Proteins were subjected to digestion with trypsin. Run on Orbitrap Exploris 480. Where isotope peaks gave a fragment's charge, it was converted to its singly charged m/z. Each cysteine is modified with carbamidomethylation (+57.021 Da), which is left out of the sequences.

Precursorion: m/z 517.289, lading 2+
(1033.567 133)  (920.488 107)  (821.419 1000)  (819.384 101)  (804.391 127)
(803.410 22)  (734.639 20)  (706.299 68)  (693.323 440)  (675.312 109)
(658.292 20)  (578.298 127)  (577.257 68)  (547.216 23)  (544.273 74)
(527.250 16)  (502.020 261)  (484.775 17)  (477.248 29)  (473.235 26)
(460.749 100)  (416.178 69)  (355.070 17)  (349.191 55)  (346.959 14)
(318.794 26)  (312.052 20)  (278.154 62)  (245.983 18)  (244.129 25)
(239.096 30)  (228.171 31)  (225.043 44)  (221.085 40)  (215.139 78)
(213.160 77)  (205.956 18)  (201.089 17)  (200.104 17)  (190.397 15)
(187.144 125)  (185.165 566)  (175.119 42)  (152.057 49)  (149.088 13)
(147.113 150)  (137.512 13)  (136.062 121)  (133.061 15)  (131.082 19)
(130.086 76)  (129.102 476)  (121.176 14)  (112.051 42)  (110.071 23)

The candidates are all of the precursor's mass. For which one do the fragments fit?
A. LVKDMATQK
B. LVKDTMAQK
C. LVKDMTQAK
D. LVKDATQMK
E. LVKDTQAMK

E: LVKDTQAMK. For the b and y ions, the match counts are 7 for A, 8 for B, 7 for C, 8 for D and 10 for E.

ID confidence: 99%
Explained peaks: y1-18 (129.10) | y1-17 (130.09) | y1 (147.11) | a2 (185.17) | internal-QA (200.10) | b2 (213.16) | internal-VK (228.17) | internal-KD (244.13) | y2 (278.15) | y3 (349.19) | internal-DTQA (416.18) | y8^2 (460.75) | internal-KDTQ (473.24) | y4 (477.25) | y5 (578.30) | y6-18 (675.31) | y6 (693.32) | y7-18 (803.41) | y7-17 (804.39) | y7 (821.42) | y8 (920.49) | parent (1033.57)